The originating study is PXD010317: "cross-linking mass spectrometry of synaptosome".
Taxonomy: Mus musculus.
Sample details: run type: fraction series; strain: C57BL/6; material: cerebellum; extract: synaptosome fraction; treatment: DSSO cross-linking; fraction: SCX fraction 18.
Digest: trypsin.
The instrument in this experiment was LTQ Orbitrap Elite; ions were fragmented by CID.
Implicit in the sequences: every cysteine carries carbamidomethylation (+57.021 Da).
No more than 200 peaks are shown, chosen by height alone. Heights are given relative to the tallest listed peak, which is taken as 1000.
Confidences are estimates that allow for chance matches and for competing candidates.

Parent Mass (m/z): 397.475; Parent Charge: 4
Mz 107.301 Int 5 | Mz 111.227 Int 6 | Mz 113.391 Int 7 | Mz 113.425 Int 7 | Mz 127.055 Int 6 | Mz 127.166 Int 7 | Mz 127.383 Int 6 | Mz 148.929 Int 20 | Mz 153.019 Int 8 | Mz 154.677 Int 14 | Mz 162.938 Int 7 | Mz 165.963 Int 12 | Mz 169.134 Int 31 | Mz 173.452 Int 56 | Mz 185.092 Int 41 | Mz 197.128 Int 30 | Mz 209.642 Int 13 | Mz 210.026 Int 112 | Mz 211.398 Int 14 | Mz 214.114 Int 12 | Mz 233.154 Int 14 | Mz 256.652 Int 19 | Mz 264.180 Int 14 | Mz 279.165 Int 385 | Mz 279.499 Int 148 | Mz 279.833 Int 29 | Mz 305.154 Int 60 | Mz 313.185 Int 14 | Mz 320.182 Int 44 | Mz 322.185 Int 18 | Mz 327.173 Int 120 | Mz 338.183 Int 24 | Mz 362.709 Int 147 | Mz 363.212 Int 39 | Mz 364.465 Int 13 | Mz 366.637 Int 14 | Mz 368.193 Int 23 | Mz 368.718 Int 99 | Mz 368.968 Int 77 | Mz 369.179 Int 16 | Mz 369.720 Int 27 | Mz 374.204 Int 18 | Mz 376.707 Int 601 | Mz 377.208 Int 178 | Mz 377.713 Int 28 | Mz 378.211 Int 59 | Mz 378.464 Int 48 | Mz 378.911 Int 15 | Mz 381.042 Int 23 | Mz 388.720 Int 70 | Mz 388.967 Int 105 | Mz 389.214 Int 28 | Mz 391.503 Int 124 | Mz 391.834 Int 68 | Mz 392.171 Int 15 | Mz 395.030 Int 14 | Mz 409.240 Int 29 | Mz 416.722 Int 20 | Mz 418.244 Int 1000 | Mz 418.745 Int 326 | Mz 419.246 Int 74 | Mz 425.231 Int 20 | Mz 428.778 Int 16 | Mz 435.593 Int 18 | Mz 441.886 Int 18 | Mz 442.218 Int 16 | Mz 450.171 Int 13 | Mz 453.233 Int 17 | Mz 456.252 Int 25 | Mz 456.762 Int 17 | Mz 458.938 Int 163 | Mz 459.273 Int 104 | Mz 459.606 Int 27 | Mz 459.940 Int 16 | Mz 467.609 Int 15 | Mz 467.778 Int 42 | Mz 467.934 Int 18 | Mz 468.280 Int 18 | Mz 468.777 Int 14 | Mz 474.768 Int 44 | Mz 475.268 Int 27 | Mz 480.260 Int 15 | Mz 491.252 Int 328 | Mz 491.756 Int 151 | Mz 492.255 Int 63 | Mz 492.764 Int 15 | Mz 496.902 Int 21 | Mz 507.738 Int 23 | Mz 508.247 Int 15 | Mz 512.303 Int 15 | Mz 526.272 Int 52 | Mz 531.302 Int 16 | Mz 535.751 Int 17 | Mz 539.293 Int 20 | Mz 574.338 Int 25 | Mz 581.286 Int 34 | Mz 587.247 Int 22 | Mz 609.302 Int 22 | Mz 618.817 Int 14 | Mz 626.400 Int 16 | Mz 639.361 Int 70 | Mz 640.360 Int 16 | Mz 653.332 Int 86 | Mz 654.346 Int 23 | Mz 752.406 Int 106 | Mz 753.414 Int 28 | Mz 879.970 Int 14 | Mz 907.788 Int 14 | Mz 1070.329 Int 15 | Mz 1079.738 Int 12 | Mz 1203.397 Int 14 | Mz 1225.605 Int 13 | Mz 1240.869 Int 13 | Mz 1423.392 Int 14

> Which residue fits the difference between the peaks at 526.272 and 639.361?
Observed difference: 113.089. Matching residue: leucine or isoleucine (L/I). Residue mass: 113.084.

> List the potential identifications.
  DPARVNVPVIGGHAGK - 99%

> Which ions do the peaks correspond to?
169.134	internal-VP-CO
185.092	a2
197.128	internal-VP
279.165	y9+++
279.499	y9+++ isotope
279.833	y9+++ 2nd isotope
313.185	internal-VNV
320.182	y7++
327.173	b6++
368.193	b7-NH3++
368.718	y15++++
368.968	y15++++ isotope
376.707	b7++
377.208	b7++ isotope
377.713	b7++ 2nd isotope
416.722	b8-NH3++
418.244	y9++
418.745	y9++ isotope
419.246	y9++ 2nd isotope
425.231	b8++
458.938	y14+++
459.273	y14+++ isotope
459.606	y14+++ 2nd isotope
459.940	y14+++ 3rd isotope
467.778	y10++
468.280	y10++ isotope
474.768	b9++
475.268	b9++ isotope
526.272	y6
539.293	b5
574.338	y12++
639.361	y7
640.360	y7 isotope
653.332	b6
752.406	b7
753.414	b7 isotope